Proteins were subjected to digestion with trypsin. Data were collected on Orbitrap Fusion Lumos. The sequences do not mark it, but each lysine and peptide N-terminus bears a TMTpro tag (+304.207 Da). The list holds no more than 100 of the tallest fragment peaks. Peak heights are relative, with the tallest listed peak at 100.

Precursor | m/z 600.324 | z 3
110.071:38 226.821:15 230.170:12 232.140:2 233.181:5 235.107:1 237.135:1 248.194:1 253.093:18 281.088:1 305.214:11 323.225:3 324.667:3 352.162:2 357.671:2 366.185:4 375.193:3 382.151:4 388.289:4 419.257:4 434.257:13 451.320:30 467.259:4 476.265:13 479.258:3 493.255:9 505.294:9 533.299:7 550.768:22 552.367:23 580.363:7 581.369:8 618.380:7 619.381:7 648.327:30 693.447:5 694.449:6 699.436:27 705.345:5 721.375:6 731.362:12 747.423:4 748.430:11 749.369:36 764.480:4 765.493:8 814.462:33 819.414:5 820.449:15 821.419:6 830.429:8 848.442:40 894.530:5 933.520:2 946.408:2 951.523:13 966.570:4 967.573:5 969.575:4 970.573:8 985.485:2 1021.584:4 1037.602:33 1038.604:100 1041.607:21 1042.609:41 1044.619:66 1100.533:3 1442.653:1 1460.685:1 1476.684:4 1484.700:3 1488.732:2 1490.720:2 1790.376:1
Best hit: NNDTVHDFTK
Est. probability: 99%
Mods: only the fixed ones
Calculated monoisotopic mass: 1797.9507 Da
Explained intensity: 46%
Bond coverage: 9 of 9
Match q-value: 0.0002
Stretches of unproven order: none
Peak identities:
| m/z | ion |
|---|---|
| 110.071 | imm(H) |
| 237.135 | internal VH |
| 253.093 | internal HD |
| 305.214 | cleaved tag |
| 352.162 | internal VHD |
| 419.257 | b1 |
| 451.320 | y1 |
| 467.259 | y5-H2O²⁺ |
| 476.265 | y5²⁺ |
| 493.255 | b6²⁺ |
| 533.299 | b2 |
| 550.768 | b7²⁺ |
| 552.367 | y2 |
| 648.327 | b3 |
| 699.436 | y3 |
| 721.375 | a4 |
| 731.362 | b4-H2O |
| 749.369 | b4 |
| 814.462 | y4 |
| 820.449 | a5 |
| 830.429 | b5-H2O |
| 848.442 | b5 |
| 951.523 | y5 |
| 1100.533 | b7 |